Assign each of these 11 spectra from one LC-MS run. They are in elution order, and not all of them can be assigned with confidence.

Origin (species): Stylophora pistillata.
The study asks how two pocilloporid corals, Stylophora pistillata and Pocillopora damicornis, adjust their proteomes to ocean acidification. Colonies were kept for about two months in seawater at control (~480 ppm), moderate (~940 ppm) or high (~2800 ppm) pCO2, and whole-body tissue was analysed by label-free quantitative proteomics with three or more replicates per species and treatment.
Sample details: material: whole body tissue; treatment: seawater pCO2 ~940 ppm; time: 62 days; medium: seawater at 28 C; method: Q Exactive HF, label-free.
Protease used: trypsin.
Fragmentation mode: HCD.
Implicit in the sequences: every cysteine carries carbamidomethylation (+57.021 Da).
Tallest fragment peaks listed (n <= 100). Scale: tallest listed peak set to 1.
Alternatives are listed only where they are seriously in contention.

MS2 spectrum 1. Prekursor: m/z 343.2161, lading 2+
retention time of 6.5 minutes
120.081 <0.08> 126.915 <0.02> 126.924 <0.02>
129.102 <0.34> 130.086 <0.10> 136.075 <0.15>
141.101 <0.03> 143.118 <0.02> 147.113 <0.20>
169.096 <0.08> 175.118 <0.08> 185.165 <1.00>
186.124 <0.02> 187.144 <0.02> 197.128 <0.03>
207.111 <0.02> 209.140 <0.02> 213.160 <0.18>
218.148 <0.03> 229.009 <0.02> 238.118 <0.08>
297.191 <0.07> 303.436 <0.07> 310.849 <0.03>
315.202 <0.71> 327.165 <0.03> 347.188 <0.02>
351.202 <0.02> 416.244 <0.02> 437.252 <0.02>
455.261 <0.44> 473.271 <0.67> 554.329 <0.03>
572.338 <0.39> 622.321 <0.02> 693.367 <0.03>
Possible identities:
#1 LVGTPAK | 98%
Modified residues: none
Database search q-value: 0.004
Observed mass: 684.418 Da
Matched peaks: 185.165: a2 | 315.202: y3 | 473.271: y5 | 455.261: y5-H2O | 572.338: y6 | 129.102: y1-H2O | 147.113: y1 | 213.160: b2 | 130.086: y1-NH3 | 169.096: int PA | 297.191: y3-H2O | 327.165: int GTPA | 554.329: y6-H2O | 141.101: int PA-CO | 218.148: y2 | 416.244: y4

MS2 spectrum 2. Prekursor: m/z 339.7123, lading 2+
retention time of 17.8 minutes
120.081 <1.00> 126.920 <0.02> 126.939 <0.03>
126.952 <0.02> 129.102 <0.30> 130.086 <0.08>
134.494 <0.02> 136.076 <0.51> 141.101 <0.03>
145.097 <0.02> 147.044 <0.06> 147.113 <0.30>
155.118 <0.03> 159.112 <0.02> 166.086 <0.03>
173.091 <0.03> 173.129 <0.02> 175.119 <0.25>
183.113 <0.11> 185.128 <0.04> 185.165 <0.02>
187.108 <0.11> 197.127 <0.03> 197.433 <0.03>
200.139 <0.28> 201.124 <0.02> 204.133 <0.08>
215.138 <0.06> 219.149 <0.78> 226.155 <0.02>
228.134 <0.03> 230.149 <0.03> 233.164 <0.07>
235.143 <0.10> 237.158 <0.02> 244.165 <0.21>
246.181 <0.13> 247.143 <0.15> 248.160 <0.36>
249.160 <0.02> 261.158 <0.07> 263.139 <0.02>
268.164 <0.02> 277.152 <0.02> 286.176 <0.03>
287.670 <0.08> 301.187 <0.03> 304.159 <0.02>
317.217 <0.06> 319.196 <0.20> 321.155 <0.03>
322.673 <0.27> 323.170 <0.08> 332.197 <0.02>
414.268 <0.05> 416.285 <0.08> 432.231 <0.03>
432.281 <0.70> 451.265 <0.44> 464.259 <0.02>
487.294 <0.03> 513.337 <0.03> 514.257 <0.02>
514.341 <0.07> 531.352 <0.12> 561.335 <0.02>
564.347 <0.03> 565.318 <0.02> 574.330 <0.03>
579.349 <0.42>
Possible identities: not identified
Observed mass: 677.410 Da

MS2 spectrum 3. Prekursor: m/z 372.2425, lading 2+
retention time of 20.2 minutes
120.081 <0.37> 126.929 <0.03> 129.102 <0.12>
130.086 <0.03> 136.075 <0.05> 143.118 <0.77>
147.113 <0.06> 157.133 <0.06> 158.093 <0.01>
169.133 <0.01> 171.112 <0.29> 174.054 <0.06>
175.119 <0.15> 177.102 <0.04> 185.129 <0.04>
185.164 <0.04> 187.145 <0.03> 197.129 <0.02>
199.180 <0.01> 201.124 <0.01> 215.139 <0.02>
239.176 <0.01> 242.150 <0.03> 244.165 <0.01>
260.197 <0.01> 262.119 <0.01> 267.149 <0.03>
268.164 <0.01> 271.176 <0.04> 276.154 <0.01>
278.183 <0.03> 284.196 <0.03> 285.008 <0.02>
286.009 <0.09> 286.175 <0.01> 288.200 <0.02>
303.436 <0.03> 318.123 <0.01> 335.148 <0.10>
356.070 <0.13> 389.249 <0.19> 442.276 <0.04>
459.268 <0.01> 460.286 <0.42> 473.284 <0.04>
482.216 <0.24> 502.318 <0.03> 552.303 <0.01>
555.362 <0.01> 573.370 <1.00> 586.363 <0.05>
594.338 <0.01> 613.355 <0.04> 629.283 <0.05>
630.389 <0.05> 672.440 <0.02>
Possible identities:
#1 AVLATIR | 95%
Modified residues: none
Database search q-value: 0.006
Observed mass: 742.470 Da
Matched peaks: 573.370: y5 | 143.118: a2 | 460.286: y4 | 171.112: b2 | 389.249: y3 | 175.119: y1 | 157.133: int LA-CO | 185.129: int LA | 442.276: y4-H2O | 271.176: y2-NH3 | 284.196: b3 | 278.183: y5-H2O++ | 187.145: int TI-CO | 288.200: y2 | 197.129: int TI-H2O | 672.440: y6 | 215.139: int TI | 555.362: y5-H2O | 158.093: y1-NH3 | 286.175: int LAT | 268.164: int LAT-H2O

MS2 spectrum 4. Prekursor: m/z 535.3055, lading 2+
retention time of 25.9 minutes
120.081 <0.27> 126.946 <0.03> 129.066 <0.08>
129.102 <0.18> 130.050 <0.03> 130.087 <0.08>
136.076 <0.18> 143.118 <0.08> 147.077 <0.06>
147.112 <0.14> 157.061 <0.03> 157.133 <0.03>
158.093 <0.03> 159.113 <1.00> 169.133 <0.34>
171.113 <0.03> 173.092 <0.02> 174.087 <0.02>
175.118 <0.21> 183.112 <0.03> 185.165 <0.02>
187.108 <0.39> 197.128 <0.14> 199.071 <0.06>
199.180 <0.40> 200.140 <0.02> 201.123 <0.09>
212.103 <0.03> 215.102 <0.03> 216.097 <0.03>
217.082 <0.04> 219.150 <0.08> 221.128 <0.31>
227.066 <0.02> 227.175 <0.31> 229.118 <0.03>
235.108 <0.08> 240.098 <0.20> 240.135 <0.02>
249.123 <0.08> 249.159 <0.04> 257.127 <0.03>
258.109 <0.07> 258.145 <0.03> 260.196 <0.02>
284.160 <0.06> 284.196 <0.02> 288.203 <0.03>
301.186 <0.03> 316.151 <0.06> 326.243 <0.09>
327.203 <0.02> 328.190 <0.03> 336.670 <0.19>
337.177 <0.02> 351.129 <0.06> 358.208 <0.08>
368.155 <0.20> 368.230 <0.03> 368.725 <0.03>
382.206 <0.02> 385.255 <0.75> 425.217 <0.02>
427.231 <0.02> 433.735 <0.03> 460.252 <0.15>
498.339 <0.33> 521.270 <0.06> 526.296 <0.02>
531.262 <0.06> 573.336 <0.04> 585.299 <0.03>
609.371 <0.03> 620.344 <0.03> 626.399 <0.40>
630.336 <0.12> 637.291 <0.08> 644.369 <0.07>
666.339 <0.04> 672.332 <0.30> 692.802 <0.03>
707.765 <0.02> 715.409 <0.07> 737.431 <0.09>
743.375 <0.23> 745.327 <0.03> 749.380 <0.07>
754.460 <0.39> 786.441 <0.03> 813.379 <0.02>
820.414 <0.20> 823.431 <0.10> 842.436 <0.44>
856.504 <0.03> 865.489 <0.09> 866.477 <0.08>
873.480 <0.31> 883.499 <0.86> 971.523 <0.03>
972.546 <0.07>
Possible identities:
#1 SVEQQLPLR | 99%
Modified residues: none
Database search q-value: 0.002
Observed mass: 1068.596 Da
Matched peaks: 159.113: a2 | 883.499: y7 | 385.255: y3 | 626.399: y5 | 754.460: y6 | 187.108: b2 | 498.339: y4 | 175.118: y1 | 737.431: y6-NH3 | 865.489: y7-H2O | 866.477: y7-NH3 | 316.151: b3 | 158.093: y1-NH3 | 368.230: y3-NH3 | 288.203: y2 | 609.371: y5-NH3 | 433.735: y7-NH3++ | 526.296: precursor-H2O++

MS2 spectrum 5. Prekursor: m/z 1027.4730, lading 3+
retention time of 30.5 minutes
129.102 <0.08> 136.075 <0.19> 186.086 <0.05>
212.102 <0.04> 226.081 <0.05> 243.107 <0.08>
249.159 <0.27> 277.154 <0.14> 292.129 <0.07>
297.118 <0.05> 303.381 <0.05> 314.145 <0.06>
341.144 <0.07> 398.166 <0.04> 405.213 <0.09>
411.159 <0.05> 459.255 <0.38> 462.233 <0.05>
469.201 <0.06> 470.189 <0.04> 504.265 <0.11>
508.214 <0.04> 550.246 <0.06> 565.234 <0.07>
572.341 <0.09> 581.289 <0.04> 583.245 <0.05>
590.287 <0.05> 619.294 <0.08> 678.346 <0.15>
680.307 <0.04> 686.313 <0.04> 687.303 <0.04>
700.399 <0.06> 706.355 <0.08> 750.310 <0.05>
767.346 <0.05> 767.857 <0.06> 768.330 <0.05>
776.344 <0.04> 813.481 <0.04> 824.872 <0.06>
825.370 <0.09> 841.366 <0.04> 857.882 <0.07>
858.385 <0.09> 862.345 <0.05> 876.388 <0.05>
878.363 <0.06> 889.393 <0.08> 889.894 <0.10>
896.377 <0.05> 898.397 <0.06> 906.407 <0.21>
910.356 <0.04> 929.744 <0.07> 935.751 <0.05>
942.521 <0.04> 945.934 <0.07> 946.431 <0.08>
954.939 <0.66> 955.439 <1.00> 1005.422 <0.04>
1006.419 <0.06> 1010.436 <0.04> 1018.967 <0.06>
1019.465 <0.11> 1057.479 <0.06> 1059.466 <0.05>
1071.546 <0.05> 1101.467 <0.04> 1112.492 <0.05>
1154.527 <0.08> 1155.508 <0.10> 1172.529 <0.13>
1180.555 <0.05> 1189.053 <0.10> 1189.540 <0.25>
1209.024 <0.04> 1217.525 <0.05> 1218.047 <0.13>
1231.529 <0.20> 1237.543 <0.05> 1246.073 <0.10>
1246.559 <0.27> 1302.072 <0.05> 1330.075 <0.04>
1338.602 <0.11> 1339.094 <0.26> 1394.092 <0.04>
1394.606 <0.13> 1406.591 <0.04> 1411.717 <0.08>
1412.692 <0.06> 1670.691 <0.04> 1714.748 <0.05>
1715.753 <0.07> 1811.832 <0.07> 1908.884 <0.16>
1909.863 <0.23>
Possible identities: no confident match
Observed mass: 3079.397 Da

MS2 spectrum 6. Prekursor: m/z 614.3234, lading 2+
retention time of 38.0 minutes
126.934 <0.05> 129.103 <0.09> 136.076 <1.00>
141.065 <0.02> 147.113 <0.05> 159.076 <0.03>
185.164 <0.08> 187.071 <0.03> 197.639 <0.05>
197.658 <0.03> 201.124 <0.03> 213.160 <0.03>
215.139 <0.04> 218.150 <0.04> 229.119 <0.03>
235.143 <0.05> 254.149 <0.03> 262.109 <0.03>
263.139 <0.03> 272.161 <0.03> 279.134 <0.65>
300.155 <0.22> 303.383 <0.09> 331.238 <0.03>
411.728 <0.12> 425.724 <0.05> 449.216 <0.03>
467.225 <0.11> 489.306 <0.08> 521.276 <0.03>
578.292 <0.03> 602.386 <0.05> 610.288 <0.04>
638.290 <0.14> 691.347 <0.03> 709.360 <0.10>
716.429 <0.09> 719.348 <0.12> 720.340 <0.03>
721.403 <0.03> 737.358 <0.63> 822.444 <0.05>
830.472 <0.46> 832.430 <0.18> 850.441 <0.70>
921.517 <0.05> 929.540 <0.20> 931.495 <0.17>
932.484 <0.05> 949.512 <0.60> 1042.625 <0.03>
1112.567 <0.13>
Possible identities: none found
Observed mass: 1226.632 Da
A peptide near this m/z would explain some peaks: ADLVNNLGTIAK, 2+, precursor 614.85. Ions: 147.113: y1 | 187.071: b2 | 218.150: y2 | 300.155: b3 | 489.306: y5 | 602.386: y6 | 716.429: y7 | 830.472: y8 | 929.540: y9 | 1042.625: y10

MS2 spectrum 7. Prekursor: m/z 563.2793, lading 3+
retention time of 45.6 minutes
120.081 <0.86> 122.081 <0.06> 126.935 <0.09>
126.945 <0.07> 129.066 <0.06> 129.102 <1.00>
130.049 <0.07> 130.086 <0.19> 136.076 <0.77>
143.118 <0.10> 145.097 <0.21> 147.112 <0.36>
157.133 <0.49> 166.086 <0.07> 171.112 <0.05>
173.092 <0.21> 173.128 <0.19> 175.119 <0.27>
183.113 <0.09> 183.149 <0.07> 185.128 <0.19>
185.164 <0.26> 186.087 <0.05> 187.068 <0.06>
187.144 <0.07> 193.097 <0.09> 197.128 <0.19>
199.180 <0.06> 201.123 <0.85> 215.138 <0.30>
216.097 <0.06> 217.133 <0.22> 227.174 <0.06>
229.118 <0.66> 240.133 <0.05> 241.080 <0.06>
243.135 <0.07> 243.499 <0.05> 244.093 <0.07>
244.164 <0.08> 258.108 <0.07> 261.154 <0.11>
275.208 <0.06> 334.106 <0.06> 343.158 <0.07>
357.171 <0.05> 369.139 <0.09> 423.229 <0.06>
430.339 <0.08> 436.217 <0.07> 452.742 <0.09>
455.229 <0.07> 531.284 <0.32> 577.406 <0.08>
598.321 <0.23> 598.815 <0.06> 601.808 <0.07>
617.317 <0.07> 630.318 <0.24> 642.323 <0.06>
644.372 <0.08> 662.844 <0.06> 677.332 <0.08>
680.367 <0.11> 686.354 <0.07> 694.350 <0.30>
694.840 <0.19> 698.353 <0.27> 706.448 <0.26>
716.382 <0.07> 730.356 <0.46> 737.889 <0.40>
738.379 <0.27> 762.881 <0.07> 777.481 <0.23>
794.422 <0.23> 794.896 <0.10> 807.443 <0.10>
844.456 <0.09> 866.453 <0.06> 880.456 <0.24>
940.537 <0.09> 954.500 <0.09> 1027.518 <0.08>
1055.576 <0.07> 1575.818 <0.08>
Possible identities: none found
Observed mass: 1686.816 Da

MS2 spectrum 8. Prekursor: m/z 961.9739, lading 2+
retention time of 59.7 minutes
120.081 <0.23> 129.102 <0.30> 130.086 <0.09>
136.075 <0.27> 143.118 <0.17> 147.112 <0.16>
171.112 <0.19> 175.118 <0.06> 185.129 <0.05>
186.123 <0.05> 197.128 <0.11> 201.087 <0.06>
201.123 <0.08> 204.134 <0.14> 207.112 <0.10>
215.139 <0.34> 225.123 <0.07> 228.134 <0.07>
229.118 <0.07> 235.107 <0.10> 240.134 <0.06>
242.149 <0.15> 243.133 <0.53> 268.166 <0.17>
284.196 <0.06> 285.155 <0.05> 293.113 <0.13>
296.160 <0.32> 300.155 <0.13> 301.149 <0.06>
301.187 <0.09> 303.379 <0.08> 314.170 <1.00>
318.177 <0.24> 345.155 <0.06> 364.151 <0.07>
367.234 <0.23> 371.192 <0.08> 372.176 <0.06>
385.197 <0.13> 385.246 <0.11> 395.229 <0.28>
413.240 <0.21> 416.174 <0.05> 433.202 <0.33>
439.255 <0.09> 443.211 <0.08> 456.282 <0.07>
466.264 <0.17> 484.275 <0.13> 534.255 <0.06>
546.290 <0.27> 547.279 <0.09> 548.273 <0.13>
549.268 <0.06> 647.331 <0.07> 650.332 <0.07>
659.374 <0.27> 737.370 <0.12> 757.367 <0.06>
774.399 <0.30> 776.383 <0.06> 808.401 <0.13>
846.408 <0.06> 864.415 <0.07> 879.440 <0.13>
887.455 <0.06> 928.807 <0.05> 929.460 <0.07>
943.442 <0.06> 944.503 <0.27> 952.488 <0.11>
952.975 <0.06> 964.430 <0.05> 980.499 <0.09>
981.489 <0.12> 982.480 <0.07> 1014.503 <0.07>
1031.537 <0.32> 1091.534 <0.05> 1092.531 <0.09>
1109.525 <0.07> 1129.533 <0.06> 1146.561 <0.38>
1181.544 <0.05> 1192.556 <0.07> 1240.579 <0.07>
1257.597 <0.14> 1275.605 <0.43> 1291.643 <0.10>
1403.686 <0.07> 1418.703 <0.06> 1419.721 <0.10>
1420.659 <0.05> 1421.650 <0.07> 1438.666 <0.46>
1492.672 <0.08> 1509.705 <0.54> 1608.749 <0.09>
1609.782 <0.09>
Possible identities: no reliable match
Observed mass: 1921.933 Da
A peptide near this m/z would explain some peaks: ELAVAYEDSGIDLLDNGK, 2+, precursor 961.47. Ions: 147.112: y1 | 204.134: y2 | 243.133: b2 | 314.170: b3 | 318.177: y3 | 413.240: b4 | 433.202: y4 | 484.275: b5 | 546.290: y5 | 659.374: y6 | 774.399: y7 | 776.383: b7 | 944.503: y9 | 1031.537: y10 | 1146.561: y11 | 1275.605: y12 | 1438.666: y13 | 1509.705: y14

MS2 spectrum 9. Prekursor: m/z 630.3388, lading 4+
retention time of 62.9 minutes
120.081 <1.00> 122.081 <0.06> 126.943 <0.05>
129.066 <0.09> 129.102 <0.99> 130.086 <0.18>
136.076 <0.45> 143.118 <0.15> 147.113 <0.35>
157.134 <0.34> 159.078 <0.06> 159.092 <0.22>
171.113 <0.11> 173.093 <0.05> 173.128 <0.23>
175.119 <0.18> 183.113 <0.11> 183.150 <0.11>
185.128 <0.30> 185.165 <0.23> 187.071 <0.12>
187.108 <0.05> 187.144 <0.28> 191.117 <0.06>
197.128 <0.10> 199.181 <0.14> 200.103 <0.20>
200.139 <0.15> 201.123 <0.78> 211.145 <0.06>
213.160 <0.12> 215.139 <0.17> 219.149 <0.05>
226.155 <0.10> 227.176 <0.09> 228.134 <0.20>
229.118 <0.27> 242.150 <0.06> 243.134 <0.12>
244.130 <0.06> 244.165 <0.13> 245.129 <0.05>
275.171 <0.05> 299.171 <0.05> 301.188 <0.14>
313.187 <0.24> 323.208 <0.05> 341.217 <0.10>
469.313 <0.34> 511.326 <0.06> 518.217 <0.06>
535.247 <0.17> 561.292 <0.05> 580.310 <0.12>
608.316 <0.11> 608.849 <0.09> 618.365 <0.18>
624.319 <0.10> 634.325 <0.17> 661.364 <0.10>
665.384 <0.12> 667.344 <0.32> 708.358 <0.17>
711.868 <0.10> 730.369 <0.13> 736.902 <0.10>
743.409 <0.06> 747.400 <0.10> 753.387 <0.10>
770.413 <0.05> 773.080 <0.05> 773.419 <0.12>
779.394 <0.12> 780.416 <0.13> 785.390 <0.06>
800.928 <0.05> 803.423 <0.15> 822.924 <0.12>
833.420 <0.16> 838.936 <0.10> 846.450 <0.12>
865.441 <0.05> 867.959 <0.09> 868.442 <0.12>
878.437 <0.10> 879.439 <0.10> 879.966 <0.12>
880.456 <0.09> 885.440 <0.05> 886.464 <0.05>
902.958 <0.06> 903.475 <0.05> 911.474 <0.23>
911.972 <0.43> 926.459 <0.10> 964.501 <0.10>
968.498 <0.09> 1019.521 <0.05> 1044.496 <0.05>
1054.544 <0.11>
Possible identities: unassigned
Observed mass: 2517.326 Da

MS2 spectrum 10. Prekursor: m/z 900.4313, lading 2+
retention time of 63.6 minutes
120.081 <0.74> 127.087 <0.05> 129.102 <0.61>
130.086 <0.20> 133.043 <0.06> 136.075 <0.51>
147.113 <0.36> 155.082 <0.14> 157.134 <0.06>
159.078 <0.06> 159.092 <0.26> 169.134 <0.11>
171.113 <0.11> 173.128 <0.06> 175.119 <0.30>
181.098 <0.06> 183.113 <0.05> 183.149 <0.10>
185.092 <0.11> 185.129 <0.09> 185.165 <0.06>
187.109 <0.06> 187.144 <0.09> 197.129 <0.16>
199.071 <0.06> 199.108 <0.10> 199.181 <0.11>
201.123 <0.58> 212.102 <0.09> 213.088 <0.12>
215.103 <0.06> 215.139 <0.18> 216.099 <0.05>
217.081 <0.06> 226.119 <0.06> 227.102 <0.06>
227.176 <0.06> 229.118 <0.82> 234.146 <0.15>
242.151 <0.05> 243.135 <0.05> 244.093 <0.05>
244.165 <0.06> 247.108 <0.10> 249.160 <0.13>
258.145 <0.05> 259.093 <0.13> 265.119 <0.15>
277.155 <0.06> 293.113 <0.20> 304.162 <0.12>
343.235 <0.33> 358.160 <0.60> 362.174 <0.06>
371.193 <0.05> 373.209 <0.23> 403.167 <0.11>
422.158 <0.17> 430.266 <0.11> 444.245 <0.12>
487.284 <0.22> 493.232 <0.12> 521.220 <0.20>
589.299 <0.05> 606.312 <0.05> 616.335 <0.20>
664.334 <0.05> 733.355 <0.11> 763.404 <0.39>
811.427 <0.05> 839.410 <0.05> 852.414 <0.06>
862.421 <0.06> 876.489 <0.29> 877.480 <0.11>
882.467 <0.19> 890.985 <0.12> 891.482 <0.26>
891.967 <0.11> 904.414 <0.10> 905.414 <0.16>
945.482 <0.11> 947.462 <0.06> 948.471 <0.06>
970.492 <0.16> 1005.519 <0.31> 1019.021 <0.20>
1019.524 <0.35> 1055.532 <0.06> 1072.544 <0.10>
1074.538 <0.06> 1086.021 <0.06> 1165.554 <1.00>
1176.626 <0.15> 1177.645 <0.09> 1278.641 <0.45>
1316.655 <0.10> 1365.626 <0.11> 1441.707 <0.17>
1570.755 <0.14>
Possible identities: not identified
Observed mass: 1798.848 Da

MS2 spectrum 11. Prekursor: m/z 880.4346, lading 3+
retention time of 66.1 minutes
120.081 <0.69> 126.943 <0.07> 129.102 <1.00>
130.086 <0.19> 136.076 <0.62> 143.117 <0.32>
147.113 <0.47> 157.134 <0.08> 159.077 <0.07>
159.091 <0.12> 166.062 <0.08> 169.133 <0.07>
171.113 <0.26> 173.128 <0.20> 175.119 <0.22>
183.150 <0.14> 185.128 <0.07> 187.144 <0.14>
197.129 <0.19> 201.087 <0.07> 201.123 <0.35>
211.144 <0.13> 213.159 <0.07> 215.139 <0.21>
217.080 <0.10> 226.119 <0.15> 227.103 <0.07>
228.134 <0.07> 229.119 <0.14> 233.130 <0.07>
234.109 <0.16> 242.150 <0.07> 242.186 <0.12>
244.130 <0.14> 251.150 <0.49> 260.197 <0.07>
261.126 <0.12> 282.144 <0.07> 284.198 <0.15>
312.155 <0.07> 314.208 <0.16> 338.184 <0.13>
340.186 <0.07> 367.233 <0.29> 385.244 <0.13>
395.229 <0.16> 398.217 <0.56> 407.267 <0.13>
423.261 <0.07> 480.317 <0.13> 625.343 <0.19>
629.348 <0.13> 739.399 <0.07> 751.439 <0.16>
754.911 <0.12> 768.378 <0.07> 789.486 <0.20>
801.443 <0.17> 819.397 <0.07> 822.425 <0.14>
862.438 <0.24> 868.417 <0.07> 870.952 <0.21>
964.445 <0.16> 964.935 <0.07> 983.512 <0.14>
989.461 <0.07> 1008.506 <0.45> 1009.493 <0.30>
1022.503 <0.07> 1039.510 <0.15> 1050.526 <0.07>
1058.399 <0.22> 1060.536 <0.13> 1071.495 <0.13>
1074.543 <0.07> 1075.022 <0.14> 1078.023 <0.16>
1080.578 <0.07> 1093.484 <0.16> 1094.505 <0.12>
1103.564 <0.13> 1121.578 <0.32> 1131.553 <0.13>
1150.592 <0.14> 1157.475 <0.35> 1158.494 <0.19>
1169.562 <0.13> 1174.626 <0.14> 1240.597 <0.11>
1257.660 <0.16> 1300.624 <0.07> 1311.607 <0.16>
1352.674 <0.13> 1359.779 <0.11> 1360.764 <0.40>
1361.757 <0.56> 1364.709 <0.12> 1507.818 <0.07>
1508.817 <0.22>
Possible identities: no reliable match
Observed mass: 2638.282 Da